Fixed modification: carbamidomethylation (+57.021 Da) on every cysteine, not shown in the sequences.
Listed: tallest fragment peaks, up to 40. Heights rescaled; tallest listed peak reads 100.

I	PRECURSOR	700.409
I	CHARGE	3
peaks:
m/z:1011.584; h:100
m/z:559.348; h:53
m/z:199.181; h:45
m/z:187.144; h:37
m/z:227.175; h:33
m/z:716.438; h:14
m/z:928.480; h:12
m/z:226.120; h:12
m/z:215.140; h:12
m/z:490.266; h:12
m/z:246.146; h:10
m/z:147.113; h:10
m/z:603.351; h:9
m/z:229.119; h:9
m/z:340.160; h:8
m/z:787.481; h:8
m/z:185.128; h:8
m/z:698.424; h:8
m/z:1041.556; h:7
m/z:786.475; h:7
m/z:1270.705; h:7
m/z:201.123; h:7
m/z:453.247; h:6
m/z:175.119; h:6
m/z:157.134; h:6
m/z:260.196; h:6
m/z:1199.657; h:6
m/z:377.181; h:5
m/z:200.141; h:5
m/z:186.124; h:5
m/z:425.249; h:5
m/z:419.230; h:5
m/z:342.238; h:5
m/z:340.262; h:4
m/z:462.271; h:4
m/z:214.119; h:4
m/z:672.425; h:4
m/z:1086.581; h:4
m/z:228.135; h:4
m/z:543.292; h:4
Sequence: IIIATGFIASTPQNIPTTLK
Probability correct: 0.99
PTMs: none | Share of listed intensity explained: 78% | Observed mass: 2098.205 Da | Residues whose order the peaks leave open: A4-F7, S10-T11, P12-Q13, P16-T18
Peak labels: 147.113: y1; 260.196: y2; 559.348: y5; 672.425: y6; 786.475: y7; 1011.584: y9; 1199.657: y11; 1270.705: y12; 227.175: b2; 340.262: b3; 716.438: b7; 698.424: b7-H2O; 199.181: a2; 157.134: internal IA-CO; 185.128: internal IA; 187.144: internal TL-CO; 200.141: internal NI-CO; 215.140: internal TL; 226.120: internal PQ; 228.135: internal NI; 340.160: internal PQN; 377.181: internal ATGF; 419.230: internal TGFI; 453.247: internal PQNI

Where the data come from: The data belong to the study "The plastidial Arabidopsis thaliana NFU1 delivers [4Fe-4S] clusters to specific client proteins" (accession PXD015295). Source organism: Arabidopsis thaliana. Conditions of this sample: material: seedlings; time: 14 days; extract: anti-GFP co-immunoprecipitate. Digestion was done with trypsin. Instrument of acquisition: Q Exactive. Fragments with a clear isotope pattern were recalculated as singly charged ions.